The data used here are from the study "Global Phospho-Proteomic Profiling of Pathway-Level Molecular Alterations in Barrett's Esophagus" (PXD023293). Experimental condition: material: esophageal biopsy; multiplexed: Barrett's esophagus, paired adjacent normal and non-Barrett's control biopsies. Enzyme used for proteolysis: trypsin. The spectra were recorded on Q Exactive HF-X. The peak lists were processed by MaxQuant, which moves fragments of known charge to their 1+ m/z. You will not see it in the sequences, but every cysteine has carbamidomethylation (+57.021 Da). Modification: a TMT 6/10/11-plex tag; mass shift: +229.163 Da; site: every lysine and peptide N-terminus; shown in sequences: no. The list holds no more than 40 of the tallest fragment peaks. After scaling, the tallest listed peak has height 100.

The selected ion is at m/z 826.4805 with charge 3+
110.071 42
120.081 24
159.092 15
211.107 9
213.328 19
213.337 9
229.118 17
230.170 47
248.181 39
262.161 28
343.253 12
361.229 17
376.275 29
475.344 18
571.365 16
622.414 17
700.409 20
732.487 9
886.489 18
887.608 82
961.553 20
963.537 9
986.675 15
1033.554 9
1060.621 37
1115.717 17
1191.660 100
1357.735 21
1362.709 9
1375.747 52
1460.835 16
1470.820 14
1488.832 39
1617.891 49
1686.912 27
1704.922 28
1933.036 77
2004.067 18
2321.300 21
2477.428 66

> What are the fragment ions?
  376.275 y1
  887.608 y4
  986.675 y5
  1115.717 y6
  343.253 b1
  571.365 b3
  700.409 b4
  886.489 b5
  1033.554 b6
  1362.709 b9
  2004.067 y13-H2O
  2477.428 precursor
  120.081 immonium F
  159.092 immonium W
  230.170 intact tag

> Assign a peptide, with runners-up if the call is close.
LLDEWFTLDEVPKGK - 0.99

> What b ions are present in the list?
b1, b3, b4, b5, b6 and b9.

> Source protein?
Extended synaptotagmin-2 (ESYT2, A0FGR8), residues 484 to 498.

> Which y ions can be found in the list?
y1, y4, y5 and y6.